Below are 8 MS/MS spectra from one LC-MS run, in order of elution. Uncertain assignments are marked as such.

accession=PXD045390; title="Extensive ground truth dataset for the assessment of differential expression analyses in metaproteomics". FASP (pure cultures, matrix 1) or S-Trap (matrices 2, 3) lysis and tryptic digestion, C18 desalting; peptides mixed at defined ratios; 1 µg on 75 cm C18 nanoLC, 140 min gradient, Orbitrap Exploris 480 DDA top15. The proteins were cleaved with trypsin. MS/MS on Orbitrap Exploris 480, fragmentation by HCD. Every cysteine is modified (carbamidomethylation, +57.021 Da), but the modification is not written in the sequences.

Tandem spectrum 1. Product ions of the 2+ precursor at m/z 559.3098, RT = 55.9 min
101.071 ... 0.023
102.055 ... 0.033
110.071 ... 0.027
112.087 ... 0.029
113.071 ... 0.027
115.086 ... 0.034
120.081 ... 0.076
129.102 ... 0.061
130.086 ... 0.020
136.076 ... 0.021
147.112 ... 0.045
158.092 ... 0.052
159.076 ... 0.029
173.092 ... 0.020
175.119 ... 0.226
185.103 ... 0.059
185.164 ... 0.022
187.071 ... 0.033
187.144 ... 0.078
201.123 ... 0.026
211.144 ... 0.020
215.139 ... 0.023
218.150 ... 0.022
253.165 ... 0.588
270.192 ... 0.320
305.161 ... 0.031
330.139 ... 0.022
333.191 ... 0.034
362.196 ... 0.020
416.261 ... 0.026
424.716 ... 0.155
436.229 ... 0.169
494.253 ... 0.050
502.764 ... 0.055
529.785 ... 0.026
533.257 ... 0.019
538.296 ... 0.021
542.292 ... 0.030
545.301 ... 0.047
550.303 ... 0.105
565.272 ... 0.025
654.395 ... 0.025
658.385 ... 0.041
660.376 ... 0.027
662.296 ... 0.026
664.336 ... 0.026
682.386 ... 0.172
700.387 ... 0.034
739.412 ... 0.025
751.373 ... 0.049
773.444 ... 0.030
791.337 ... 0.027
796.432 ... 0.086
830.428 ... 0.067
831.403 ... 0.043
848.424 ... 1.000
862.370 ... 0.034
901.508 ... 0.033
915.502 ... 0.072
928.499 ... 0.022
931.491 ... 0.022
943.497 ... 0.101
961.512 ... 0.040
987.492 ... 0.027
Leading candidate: LRPAAESFAR
P(correct): 40%
Close rivals: RLEAALM(ox)AAR, 5%
More than one sequence is compatible with the scan.
Peak annotations, assuming the first: 175.119 is y1+ +R; 751.373 is y7+; 848.424 is y8+ +P; 424.716 is y8++; 502.764 is y9++ +R; 270.192 is b2+ +LR; 943.497 is b9+; 158.092 is y1-NH3+; 831.403 is y8-NH3+; 987.492 is y9-NH3+; 494.253 is y9-NH3++; 253.165 is b2-NH3+; 915.502 is a9+; 550.303 is parent-H2O++; 102.055 is imm E; 112.087 is imm R-NH3; 120.081 is imm F

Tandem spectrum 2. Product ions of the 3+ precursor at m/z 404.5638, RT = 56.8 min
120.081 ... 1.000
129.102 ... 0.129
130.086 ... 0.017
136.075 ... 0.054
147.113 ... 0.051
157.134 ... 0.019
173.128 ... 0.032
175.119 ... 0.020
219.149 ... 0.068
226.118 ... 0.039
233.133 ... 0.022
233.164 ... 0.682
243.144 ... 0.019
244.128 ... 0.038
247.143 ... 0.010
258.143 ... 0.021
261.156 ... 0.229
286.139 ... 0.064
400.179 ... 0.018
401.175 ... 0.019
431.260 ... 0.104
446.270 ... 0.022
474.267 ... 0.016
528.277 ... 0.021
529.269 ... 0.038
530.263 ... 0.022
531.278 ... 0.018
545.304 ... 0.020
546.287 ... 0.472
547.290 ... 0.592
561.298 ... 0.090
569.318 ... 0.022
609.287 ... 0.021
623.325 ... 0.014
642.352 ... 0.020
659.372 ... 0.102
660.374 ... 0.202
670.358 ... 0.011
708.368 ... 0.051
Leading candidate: not identified

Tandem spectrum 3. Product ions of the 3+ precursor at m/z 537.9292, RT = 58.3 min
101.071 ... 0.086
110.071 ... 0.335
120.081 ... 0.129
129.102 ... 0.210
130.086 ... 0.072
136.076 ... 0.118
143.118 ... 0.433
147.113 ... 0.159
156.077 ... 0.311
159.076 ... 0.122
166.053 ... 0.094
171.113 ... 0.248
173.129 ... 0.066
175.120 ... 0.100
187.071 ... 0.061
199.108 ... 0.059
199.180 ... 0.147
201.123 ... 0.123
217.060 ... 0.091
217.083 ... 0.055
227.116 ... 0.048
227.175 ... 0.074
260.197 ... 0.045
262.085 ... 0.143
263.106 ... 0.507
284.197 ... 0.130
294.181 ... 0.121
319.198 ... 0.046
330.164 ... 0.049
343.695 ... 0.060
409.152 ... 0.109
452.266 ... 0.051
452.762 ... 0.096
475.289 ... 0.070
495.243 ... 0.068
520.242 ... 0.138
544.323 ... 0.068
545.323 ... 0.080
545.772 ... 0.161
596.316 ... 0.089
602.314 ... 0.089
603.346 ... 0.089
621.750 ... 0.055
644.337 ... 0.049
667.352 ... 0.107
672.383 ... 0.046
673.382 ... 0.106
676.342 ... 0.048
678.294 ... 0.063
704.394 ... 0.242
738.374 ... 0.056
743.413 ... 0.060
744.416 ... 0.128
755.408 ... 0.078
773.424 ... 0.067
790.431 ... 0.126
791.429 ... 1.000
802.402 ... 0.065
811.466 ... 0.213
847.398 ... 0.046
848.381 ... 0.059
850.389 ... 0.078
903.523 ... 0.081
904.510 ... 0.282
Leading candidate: no reliable match
Several fragments fit a peptide of similar m/z: GLISTQSGALK [z=2] - 147.113 is y1+; 171.113 is b2+; 260.197 is y2+; 284.197 is b3+; 475.289 is y5+; 603.346 is y6+; 704.394 is y7+; 791.429 is y8+; 904.510 is y9+

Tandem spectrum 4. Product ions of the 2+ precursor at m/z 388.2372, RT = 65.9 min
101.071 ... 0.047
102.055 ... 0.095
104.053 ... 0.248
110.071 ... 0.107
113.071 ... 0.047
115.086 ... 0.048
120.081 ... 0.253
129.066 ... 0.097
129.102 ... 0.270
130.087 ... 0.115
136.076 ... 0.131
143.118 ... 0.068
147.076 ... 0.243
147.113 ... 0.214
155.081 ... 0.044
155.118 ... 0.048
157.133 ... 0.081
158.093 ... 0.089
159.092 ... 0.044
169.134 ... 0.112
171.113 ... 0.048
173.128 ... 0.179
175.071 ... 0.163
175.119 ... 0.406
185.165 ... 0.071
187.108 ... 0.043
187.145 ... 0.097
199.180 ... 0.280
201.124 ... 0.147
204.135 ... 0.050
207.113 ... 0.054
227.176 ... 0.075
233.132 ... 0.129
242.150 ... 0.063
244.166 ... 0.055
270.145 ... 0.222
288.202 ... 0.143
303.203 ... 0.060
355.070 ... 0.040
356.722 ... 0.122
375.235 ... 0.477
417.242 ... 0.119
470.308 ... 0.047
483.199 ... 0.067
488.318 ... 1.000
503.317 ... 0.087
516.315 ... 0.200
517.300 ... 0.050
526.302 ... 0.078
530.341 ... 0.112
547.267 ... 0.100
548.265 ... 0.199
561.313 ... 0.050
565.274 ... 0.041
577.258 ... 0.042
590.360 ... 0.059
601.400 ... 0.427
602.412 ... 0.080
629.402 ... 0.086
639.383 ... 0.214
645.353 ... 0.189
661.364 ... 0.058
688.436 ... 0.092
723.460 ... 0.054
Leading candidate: SSILSLR
P(correct): 80%
Close rivals: SSLISLR, 5%; SSLLSIR, 5%
Mass alone cannot separate the I and L versions.
Peak annotations, assuming the first: 175.119 is y1+ +R; 288.202 is y2+ +L; 375.235 is y3+ +S; 488.318 is y4+ +L; 601.400 is y5+ +I; 688.436 is y6+ +S; 175.071 is b2+ +SS; 158.093 is y1-NH3+; 470.308 is y4-H2O+; 270.145 is b3-H2O+; 147.076 is a2+

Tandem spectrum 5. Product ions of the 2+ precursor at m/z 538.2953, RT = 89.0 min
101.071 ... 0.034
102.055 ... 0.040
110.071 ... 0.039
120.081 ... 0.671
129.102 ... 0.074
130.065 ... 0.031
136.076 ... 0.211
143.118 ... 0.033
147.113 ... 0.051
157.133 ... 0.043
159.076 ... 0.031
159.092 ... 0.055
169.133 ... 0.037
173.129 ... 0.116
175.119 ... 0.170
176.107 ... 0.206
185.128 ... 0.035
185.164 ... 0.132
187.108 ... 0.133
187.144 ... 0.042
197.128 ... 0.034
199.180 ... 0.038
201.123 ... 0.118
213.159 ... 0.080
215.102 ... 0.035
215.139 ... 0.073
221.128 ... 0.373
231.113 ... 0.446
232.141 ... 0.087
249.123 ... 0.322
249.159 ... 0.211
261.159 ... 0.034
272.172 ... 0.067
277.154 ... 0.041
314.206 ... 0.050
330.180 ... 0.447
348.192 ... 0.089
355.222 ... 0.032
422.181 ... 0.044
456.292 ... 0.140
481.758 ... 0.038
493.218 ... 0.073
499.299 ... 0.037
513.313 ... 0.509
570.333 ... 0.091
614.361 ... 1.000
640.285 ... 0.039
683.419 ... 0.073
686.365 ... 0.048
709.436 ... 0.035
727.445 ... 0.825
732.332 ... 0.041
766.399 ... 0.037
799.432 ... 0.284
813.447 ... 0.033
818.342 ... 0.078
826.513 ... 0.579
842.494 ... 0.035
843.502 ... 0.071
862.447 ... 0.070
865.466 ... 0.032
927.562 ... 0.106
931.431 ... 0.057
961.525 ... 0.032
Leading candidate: none found
Several fragments fit a peptide of similar m/z: FTVLTGPLAR [z=2] - 175.119 is y1+; 249.123 is b2+; 348.192 is b3+; 456.292 is y4+; 513.313 is y5+; 614.361 is y6+; 727.445 is y7+; 826.513 is y8+; 927.562 is y9+

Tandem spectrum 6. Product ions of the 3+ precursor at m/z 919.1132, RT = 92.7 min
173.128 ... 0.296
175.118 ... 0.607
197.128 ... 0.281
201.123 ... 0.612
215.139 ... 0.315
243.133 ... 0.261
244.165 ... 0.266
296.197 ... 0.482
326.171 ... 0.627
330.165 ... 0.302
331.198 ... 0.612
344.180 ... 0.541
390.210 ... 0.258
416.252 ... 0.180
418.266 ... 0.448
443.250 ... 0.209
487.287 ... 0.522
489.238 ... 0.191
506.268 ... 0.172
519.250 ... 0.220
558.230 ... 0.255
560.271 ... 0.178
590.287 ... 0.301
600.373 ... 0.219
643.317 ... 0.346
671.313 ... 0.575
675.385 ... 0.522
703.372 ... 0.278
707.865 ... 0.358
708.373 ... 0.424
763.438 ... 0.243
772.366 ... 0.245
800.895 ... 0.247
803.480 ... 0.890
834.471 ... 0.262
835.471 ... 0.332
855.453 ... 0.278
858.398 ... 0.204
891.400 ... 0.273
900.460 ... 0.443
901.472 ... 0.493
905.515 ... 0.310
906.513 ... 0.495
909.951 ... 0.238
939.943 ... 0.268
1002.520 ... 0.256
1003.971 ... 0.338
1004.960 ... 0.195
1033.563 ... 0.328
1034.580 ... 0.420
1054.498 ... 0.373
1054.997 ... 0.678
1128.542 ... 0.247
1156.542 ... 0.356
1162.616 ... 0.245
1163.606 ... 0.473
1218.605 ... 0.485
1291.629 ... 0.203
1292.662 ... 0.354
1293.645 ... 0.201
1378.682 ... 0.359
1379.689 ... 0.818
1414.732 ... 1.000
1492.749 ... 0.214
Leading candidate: no peptide assigned
Several fragments fit a peptide of similar m/z: LTELSEEQAAYIGVSPK [z=2] - 215.139 is b2+; 244.165 is y2+; 331.198 is y3+; 344.180 is b3+; 487.287 is y5+; 600.373 is y6+; 763.438 is y7+; 834.471 is y8+; 905.515 is y9+; 1033.563 is y10+; 1162.616 is y11+; 1378.682 is y13+

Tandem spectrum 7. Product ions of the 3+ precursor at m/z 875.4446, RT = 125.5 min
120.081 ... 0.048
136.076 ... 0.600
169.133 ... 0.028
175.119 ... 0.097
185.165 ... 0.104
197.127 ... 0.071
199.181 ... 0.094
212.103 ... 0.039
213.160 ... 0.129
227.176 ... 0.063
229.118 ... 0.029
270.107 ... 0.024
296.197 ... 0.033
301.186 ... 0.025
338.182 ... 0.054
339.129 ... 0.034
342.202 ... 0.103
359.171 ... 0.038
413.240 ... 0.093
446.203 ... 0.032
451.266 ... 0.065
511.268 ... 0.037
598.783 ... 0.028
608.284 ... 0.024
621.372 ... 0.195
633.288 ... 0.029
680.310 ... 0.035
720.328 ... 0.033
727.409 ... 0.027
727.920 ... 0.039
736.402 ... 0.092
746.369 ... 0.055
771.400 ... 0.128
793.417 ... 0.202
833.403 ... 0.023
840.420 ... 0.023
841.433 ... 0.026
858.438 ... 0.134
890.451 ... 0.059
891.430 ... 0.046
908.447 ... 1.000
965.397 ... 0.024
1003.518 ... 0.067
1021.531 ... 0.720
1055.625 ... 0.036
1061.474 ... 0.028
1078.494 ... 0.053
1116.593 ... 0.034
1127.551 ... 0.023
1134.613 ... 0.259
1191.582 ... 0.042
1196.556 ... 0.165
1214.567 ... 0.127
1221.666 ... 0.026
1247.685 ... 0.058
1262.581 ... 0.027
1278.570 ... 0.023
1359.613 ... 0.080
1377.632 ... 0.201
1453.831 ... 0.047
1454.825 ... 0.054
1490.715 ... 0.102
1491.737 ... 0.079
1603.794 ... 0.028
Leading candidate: not identified

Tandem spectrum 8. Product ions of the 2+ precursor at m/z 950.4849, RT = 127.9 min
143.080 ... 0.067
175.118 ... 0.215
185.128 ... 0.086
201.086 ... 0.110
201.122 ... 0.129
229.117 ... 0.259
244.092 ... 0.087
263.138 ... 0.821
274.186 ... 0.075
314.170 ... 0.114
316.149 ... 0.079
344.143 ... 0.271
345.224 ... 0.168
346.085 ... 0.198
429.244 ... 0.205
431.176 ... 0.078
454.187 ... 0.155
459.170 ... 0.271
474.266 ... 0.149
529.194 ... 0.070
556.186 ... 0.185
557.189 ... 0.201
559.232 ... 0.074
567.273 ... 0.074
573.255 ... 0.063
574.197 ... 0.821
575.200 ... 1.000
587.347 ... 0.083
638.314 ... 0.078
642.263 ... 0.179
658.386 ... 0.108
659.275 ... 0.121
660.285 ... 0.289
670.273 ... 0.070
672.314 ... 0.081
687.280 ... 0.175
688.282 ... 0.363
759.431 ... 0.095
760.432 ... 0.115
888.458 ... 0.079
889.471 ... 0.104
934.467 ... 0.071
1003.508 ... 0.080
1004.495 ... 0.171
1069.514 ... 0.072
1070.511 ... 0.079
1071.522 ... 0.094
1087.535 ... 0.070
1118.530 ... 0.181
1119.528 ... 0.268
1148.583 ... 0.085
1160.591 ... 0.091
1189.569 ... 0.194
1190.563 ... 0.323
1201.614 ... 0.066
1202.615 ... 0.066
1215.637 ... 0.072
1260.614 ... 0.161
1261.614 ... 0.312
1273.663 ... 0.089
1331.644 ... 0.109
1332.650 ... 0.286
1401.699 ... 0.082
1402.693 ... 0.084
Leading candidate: no reliable match